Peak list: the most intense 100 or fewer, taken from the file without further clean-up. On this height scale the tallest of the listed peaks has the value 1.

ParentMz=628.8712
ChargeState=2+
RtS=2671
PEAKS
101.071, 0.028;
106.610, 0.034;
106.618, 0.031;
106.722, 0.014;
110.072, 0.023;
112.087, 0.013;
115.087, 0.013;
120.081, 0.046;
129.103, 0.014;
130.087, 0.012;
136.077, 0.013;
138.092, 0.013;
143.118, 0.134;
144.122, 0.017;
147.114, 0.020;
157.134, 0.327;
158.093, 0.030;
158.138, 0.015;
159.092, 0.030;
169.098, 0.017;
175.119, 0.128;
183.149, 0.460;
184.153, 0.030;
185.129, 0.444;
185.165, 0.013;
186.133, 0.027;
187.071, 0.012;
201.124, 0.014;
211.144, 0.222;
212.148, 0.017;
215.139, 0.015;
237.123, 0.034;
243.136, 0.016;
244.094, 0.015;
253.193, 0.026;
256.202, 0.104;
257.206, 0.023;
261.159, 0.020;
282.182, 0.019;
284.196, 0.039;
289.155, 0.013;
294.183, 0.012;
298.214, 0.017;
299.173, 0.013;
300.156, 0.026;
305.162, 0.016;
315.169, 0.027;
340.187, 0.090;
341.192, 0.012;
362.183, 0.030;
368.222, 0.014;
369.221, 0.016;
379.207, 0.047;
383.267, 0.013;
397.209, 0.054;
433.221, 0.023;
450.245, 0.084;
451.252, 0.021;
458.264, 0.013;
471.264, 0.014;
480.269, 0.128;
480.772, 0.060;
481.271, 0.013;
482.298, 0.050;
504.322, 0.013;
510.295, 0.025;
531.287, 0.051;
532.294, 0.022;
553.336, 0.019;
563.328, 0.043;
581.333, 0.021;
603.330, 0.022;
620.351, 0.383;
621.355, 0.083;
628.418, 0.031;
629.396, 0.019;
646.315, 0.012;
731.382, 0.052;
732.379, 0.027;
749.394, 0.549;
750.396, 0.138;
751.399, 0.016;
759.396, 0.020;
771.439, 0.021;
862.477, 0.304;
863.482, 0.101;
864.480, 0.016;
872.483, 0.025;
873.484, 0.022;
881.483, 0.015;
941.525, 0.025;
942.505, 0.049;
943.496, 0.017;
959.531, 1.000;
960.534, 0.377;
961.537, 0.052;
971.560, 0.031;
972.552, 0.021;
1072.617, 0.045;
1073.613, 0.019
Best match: ALIPLEGLAGFR
Probability: 99%
Also possible: none
Modifications: none
Theoretical neutral mass: 1255.7289 Da
Precursor error: -0.8 ppm
Explained intensity: 83%
Bond coverage: 9 of 11
Measured neutral mass: 1255.728 Da
Order taken from the database: A1-L2, G10-F11
Peak labels: 112.087 [immonium R-NH3], 120.081 [immonium F], 157.134 [a2+], 158.093 [y1-NH3+], 158.138 [a2+ isotope], 175.119 [y1+], 183.149 [int(IP-CO)], 184.153 [int(IP-CO) isotope], 185.129 [b2+], 186.133 [b2+ isotope], 187.071 [int(EG)], 211.144 [int(IP)], 212.148 [int(IP) isotope], 215.139 [int(LE-CO)], 243.136 [int(LE)], 298.214 [b3+], 299.173 [int(GLAG)], 300.156 [int(LEG)], 305.162 [y2-NH3+], 340.187 [int(PLE)], 341.192 [int(PLE) isotope], 362.183 [y3-NH3+], 379.207 [y3+], 397.209 [int(PLEG)], 433.221 [y4-NH3+], 450.245 [y4+], 451.252 [y4+ isotope], 471.264 [y9-H2O++], 480.269 [y9++], 480.772 [y9++ isotope], 481.271 [y9++ 2nd isotope], 510.295 [int(PLEGL)], 563.328 [y5+], 581.333 [int(PLEGLA)], 603.330 [y6-NH3+], 620.351 [y6+], 621.355 [y6+ isotope], 731.382 [y7-H2O+], 732.379 [y7-H2O+ isotope], 749.394 [y7+], 750.396 [y7+ isotope], 751.399 [y7+ 2nd isotope], 862.477 [y8+], 863.482 [y8+ isotope], 864.480 [y8+ 2nd isotope], 941.525 [y9-H2O+], 942.505 [y9-NH3+], 959.531 [y9+], 960.534 [y9+ isotope], 961.537 [y9+ 2nd isotope], 1072.617 [y10+], 1073.613 [y10+ isotope]

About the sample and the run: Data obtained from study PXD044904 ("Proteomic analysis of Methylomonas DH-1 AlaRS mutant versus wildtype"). The sample material stems from Methylomonas sp. Conditions of this sample: strain: DH-1; material: cells; medium: nitrate mineral salts medium with 20% methane. Digestion was done with trypsin. Mass spectrometer Q Exactive Plus, fragmentation HCD.